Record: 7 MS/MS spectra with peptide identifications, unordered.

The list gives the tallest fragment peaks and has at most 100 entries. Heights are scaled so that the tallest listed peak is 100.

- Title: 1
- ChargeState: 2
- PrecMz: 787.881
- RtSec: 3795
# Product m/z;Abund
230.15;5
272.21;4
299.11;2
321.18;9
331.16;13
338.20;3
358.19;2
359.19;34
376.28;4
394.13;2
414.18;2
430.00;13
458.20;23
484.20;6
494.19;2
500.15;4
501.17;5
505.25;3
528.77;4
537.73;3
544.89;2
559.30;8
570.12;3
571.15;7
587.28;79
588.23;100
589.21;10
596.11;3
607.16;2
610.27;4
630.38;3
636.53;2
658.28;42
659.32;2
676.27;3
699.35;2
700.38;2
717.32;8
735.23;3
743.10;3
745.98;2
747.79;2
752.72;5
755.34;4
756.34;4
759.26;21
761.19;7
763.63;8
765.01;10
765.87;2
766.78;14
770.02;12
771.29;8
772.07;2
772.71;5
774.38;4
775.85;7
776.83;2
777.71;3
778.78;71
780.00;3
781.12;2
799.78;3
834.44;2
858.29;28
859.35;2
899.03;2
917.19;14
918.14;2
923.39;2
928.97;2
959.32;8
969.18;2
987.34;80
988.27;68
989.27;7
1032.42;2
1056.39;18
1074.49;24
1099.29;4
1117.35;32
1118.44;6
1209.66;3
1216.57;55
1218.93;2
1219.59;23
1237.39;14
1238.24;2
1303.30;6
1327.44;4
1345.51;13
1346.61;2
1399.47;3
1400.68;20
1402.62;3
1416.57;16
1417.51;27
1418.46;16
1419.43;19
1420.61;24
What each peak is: 321.18 = y2-NH3, 331.16 = a1, 338.20 = y2, 359.19 = b1, 458.20 = b2, 484.20 = y3-NH3, 501.17 = y3, 559.30 = a3 or y9++, 571.15 = y4-NH3, 587.28 = b3, 588.23 = y4, 589.21 = y4 isotope, 630.38 = a4, 658.28 = b4, 659.32 = b4 isotope, 717.32 = y5, 759.26 = a5, 771.29 = y6-NH3, 778.78 = prec-H2O++, 858.29 = b6, 859.35 = b6 isotope, 917.19 = y7, 918.14 = y7 isotope, 959.32 = a7, 987.34 = b7, 1056.39 = b8-H2O, 1074.49 = b8, 1099.29 = y9-H2O, 1117.35 = y9, 1118.44 = y9 isotope, 1216.57 = y10, 1219.59 = b9-H2O, 1237.39 = b9, 1238.24 = b9 isotope, 1400.68 = b10
Interpretation: (tmt)-EVEAEAESYYR (near certain)
Bond coverage: 9 of 10; Protein match: Phospholipid phosphatase-related protein type 3 (Plppr3, Q7TPB0)

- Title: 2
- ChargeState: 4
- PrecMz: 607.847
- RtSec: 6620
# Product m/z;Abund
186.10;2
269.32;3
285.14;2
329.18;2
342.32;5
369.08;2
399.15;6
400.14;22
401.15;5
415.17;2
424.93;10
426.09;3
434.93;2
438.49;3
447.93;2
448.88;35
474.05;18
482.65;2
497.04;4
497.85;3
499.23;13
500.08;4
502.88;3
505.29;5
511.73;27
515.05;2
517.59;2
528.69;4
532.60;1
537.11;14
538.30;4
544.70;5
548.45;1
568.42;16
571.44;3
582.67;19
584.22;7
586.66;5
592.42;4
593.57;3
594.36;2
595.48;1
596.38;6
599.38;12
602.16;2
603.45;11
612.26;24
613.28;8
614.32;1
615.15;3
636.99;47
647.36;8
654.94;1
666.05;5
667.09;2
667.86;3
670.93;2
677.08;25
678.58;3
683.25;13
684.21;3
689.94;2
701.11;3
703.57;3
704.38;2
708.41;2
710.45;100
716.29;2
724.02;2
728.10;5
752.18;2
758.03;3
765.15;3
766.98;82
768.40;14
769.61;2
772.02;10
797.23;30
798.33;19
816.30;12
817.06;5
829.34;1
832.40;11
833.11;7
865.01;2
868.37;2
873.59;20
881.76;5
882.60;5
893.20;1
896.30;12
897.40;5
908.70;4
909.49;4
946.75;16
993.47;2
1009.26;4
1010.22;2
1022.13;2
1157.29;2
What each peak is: 400.14 = y3, 401.15 = y3 isotope, 424.93 = y10+++, 448.88 = b7++, 474.05 = y11+++, 499.23 = b3, 500.08 = b3 isotope, 511.73 = y8++ or y12+++, 537.11 = y4, 538.30 = y4 isotope, 568.42 = y9++, 582.67 = y14+++, 603.45 = prec-H2O++++, 612.26 = b4, 613.28 = b4 isotope, 636.99 = y10++, 647.36 = b10++, 666.05 = y5, 667.09 = y5 isotope, 677.08 = b16+++, 683.25 = b5, 684.21 = b5 isotope, 710.45 = y11++, 765.15 = y6, 766.98 = y12++, 768.40 = b12++, 797.23 = b6, 798.33 = b6 isotope, 816.30 = y13++, 832.40 = b13++, 873.59 = y14++ or b14-NH3++, 896.30 = b7, 897.40 = b7 isotope, 946.75 = b15++
Interpretation: (tmt)-VLGIANVLFHLEQVEHPQR (near certain)
Bond coverage: 13 of 18; Protein match: Ryanodine receptor 2, cardiac (Ryr2, A0A1Y7VK09)

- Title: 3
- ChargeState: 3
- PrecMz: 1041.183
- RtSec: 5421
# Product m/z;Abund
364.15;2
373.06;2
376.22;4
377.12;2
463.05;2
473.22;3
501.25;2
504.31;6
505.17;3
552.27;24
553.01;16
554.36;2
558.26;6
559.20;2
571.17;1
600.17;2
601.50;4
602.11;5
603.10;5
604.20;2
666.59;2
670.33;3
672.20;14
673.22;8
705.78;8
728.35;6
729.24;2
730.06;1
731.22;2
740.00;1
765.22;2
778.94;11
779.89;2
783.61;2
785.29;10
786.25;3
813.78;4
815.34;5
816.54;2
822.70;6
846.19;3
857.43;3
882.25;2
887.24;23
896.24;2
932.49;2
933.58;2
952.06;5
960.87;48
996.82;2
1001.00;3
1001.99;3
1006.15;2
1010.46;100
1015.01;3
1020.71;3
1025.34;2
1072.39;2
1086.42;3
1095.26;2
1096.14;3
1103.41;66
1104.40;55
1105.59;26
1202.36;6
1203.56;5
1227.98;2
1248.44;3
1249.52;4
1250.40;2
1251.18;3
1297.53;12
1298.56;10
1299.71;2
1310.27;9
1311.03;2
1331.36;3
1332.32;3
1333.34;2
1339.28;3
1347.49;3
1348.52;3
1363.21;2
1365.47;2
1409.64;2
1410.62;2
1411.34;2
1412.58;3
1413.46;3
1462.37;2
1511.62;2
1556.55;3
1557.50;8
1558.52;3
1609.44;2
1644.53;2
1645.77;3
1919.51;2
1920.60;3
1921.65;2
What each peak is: 376.22 = y1, 504.31 = y2, 552.27 = y7++, 558.26 = b3, 559.20 = b3 isotope, 672.20 = b4, 673.22 = b4 isotope, 731.22 = y4, 778.94 = b11++, 846.19 = y5, 887.24 = b13-H2O++ or b13-NH3++, 960.87 = b14++, 1001.00 = b15-H2O++, 1010.46 = b15++, 1103.41 = y7, 1104.40 = y7 isotope, 1202.36 = y8, 1203.56 = y8 isotope, 1331.36 = y9, 1339.28 = y20++, 1409.64 = b10, 1410.62 = b10 isotope, 1556.55 = b11
Interpretation: (tmt)-NTLNPYYNEAFSFEVPC(cam)DQVQK(tmt) (near certain)
Bond coverage: 12 of 21; Protein match: Synaptotagmin-5 (Syt5, Q9R0N5)

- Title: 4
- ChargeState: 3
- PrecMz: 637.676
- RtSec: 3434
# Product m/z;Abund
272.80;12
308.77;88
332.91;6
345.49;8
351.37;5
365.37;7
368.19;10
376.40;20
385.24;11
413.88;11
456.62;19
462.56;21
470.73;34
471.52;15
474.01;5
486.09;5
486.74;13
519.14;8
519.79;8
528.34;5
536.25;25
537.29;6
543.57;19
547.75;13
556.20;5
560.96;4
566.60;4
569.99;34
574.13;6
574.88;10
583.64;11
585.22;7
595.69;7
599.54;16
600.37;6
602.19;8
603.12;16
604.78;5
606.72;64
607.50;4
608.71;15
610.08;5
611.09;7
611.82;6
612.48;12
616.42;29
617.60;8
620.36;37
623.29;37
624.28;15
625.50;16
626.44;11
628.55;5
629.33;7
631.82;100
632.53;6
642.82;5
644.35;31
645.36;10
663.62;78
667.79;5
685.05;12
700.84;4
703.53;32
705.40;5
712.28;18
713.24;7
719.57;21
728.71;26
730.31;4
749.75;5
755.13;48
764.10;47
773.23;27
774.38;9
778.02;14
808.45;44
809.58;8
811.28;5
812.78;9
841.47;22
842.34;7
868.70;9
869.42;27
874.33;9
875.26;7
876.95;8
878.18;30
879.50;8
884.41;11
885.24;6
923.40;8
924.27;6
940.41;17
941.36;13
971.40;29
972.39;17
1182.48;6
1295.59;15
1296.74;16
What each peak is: 308.77 = b3++, 365.37 = b4++, 368.19 = y3-NH3, 385.24 = y3, 413.88 = b5++, 470.73 = b6++, 486.74 = y9++, 519.14 = b7++, 543.57 = y10++ or y5, 569.99 = b8++, 616.42 = b3, 617.60 = b3 isotope, 625.50 = b9-H2O++, 631.82 = prec-H2O+++, 644.35 = y6, 645.36 = y6 isotope, 685.05 = b10++, 712.28 = b4-NH3, 713.24 = b4-NH3 isotope, 719.57 = b11-H2O++, 728.71 = b11++, 755.13 = b12-H2O++, 764.10 = b12++, 773.23 = y7, 774.38 = y7 isotope, 808.45 = b5-H2O, 809.58 = b5-H2O isotope, 812.78 = b13++, 869.42 = b14++, 874.33 = y8, 923.40 = b6-NH3, 924.27 = b6-NH3 isotope, 940.41 = b6, 971.40 = y9, 972.39 = y9 isotope, 1182.48 = y11, 1295.59 = y12
Interpretation: (tmt)-DRDIPNPTETSAPLR (near certain)
Bond coverage: 12 of 14

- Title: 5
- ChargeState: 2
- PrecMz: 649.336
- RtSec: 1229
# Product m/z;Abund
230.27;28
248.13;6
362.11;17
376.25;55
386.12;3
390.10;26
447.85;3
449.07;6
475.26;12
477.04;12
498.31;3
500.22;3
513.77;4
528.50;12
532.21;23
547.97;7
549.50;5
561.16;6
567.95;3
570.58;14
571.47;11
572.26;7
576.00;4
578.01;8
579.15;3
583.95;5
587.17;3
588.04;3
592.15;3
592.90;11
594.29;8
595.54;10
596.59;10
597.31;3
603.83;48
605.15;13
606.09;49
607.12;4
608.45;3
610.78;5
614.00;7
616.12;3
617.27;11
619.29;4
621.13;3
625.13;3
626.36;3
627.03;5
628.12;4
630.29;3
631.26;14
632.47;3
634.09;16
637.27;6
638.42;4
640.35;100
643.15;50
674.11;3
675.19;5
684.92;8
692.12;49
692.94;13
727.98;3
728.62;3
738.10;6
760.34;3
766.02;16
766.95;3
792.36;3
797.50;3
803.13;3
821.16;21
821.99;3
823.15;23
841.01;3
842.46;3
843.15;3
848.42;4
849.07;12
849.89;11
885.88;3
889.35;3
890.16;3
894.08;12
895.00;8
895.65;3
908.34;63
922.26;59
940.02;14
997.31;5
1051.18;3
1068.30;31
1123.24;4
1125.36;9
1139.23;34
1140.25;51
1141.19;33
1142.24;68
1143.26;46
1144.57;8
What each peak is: 362.11 = a1, 376.25 = y1, 390.10 = b1, 449.07 = a2, 475.26 = y2, 477.04 = b2, 532.21 = y3, 588.04 = b3-H2O, 606.09 = b3, 607.12 = b3 isotope, 640.35 = prec-H2O++, 675.19 = y4-NH3, 692.12 = y4, 692.94 = y4 isotope, 766.02 = b4, 766.95 = b4 isotope, 821.16 = y5, 821.99 = y5 isotope, 823.15 = b5, 908.34 = y6, 922.26 = b6
Interpretation: (tmt)-C(cam)SEC(cam)GVK(tmt) (near certain)
Bond coverage: 6 of 6; Protein match: Protein unc-13 homolog B (Unc13b, Q9Z1N9)

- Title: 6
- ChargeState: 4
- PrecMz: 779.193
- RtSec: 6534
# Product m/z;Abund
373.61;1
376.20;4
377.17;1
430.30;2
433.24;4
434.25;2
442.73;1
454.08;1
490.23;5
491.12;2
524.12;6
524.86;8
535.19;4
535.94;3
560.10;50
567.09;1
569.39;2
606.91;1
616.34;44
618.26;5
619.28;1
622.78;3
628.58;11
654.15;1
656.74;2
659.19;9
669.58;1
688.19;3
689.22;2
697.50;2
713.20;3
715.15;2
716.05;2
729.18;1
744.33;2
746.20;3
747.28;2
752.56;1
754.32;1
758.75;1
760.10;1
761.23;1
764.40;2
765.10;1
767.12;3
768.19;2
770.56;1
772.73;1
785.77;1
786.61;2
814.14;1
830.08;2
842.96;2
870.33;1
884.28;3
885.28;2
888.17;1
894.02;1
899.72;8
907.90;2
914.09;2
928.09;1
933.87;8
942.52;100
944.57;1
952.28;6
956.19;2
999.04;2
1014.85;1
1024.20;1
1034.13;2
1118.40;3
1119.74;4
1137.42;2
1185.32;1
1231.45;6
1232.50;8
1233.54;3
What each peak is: 376.20 = y1, 377.17 = y1 isotope, 490.23 = y2, 491.12 = y2 isotope, 535.19 = y7++, 560.10 = b8++, 616.34 = b9++, 618.26 = y3, 619.28 = y3 isotope, 659.19 = y9++, 688.19 = b4, 746.20 = y4, 747.28 = y4 isotope, 842.96 = b13++, 899.72 = b14++, 1118.40 = b8, 1231.45 = b9
Interpretation: (tmt)-LTLMPVYALPQLDLSC(cam)PLLQQNK(tmt) (very likely)
Bond coverage: 10 of 22; Protein match: Nuclear pore membrane glycoprotein 210 (Nup210, Q9QY81)

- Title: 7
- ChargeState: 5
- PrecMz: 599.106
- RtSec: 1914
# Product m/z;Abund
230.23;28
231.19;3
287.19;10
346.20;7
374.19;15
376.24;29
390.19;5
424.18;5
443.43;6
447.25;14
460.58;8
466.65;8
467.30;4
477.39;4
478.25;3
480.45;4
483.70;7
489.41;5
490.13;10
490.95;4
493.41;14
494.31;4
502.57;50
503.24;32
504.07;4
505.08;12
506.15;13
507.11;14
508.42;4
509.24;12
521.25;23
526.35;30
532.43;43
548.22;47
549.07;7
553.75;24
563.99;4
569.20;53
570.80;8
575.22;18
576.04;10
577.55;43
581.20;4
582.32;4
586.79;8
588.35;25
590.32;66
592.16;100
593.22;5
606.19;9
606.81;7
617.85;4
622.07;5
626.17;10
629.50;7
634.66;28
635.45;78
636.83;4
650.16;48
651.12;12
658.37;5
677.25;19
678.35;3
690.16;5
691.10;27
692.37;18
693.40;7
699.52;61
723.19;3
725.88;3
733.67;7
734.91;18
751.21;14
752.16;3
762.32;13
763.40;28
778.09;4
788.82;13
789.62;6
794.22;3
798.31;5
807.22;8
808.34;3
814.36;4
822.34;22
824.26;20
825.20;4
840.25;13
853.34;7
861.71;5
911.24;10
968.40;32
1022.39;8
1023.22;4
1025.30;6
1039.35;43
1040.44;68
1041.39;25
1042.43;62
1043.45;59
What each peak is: 553.75 = y9++, 699.52 = y11++, 734.91 = y12++, 762.32 = b14++, 763.40 = y13++, 1039.35 = b8, 1042.43 = b19++
Interpretation: (tmt)-DLPSSRPGTAGPTGAQYTPHSHQFPR (very likely)
Bond coverage: 6 of 25; Protein match: Regulatory-associated protein of mTOR (Rptor, Q8K4Q0)

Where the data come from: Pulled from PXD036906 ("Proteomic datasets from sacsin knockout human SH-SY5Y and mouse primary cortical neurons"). Sample: Mus musculus. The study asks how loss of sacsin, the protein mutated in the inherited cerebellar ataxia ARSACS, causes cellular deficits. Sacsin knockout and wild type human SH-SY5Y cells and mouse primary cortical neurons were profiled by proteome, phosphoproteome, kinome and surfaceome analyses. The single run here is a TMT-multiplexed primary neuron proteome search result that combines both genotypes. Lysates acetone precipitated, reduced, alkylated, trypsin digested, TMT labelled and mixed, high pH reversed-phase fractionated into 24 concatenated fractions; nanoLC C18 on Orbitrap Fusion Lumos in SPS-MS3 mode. The proteins had been digested by trypsin. Peptide fragmentation: CID. Low-resolution MS/MS; allow 0.5 m/z on fragment masses.